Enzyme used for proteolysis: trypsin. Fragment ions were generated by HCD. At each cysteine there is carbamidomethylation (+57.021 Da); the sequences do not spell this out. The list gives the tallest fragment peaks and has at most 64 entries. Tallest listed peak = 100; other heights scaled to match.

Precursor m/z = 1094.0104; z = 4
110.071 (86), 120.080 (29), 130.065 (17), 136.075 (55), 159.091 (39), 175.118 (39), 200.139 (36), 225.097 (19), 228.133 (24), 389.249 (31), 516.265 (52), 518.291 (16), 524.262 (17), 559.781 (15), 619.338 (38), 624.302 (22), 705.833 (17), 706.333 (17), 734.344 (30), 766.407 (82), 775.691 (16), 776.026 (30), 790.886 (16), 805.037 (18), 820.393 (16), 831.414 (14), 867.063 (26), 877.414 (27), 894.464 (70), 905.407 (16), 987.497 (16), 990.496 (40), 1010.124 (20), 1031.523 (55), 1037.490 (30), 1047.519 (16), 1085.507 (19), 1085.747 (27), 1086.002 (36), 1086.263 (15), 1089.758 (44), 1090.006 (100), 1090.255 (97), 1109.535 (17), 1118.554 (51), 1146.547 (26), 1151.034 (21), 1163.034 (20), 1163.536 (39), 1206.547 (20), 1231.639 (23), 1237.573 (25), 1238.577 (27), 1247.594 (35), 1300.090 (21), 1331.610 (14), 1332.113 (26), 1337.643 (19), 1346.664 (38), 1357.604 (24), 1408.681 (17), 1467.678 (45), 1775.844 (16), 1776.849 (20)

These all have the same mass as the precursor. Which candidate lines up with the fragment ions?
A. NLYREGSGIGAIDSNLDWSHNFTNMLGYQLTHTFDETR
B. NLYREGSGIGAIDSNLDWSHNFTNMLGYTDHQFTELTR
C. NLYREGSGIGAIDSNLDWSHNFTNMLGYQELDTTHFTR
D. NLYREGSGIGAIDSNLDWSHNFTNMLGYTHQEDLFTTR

Select B (NLYREGSGIGAIDSNLDWSHNFTNMLGYTDHQFTELTR). Matches among the b and y ions: 25 for A, 31 for B, 24 for C and 24 for D.

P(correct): 0.99
Explained peaks: 1090.006: prec-NH3 4+ isotope, 1090.255: prec-NH3 4+ 2nd isotope, 110.071: H immonium, 766.407: y(6), 894.464: y(7), 136.075: Y immonium, 1031.523: y(8), 516.265: y(8) 2+, 1118.554: b(11), 1467.678: y(12), 1089.758: prec-NH3 4+, 990.496: b(9), 159.091: W immonium, 1163.536: y(19) 2+ isotope, 175.118: y(1), 619.338: y(5), 1346.664: b(13), 200.139: a(2), 1086.002: y(18)-NH3 2+, 1247.594: y(10), 389.249: y(3), 776.026: y(19) 3+ isotope, 734.344: y(12) 2+, 1037.490: y(17) 2+, 120.080: F immonium, 877.414: b(8), 1332.113: b(24) 2+ isotope, 1146.547: y(9), 228.133: b(2), 1231.639: b(12), 624.302: y(10) 2+, 1206.547: y(20) 2+, 1776.849: b(17) isotope, 1163.034: y(19) 2+, 1085.507: y(18)-H2O 2+, 225.097: int(SH), 706.333: y(11) 2+ isotope, 524.262: b(10) 2+, 705.833: y(11) 2+, 820.393: b(7), 790.886: y(13) 2+, 1047.519: b(10), 775.691: y(19) 3+, 518.291: y(4), 1775.844: b(17), 559.781: b(11) 2+, 1331.610: b(24) 2+